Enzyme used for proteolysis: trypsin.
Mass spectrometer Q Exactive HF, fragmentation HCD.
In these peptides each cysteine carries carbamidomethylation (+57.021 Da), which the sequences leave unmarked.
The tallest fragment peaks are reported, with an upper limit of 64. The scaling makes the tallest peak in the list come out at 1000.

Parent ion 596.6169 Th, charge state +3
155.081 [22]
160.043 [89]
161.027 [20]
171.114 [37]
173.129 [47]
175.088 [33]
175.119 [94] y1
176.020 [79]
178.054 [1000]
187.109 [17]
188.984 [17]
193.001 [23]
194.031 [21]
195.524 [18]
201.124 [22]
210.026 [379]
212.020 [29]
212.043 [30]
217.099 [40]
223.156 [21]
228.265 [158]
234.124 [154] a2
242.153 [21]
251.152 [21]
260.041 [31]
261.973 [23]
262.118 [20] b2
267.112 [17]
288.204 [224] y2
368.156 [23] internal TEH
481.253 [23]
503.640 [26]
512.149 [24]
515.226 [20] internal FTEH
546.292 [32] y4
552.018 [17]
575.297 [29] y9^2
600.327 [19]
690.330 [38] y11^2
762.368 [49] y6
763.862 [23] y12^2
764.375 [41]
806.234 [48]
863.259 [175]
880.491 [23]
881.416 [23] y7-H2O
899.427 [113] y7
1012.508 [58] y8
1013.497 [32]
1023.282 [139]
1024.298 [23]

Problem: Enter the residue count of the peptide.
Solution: Its length is 14 residues.

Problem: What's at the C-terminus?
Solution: That is arginine (R).

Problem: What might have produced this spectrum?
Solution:
* NFFTEHLHTDEEIR, 99%

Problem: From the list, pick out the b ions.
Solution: b2.